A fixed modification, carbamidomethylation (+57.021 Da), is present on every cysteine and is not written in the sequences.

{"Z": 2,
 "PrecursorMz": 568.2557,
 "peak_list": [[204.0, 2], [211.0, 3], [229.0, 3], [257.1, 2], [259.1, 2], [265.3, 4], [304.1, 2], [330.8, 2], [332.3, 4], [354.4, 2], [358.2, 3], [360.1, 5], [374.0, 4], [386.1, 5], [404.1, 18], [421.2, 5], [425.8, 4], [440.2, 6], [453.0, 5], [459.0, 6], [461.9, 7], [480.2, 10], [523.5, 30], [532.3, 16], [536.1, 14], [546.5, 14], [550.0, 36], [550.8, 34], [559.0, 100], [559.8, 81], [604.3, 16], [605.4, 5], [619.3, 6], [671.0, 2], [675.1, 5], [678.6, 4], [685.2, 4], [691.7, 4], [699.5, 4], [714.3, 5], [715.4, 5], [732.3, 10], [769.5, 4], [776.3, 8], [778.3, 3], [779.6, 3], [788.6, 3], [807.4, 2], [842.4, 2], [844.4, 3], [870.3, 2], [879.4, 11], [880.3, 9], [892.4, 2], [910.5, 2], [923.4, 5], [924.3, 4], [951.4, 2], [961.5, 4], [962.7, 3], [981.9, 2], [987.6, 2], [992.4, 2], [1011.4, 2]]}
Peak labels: {"604.3": "y5", "879.4": "y7 +M[Oxidation]Q", "440.2": "y7^2", "257.1": "b2 +[Delta:H(2)C(2)]-ET", "532.3": "b4 +M[Oxidation]Q", "619.3": "b5 +S", "961.5": "b8 +LND", "229.0": "a2", "404.1": "b3 or y3", "732.3": "y6 or b6", "559.0": "precursor-H2O^2", "605.4": "y5 13C"}
Peptide: [Delta:H(2)C(2)]-ETM[Oxidation]QSLNDR (prob. 0.85)
Mods: an acetaldehyde adduct on the N-terminus and oxidation on M3 | Calculated monoisotopic mass: 1134.4975 Da | Precursor error: -0.6 ppm | Intensity explained: 34% | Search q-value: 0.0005 | Order taken from the database: E1-T2, M3-Q4, L6-D8

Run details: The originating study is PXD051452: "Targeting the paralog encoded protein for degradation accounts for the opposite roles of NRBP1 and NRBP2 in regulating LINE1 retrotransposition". Taxon: Homo sapiens. Sample conditions: strain: MCF-7; material: cells; extract: immunoprecipitate, in-gel trypsin digest. Protein digestion was performed with trypsin. Low-resolution MS/MS; allow 0.5 m/z on fragment masses.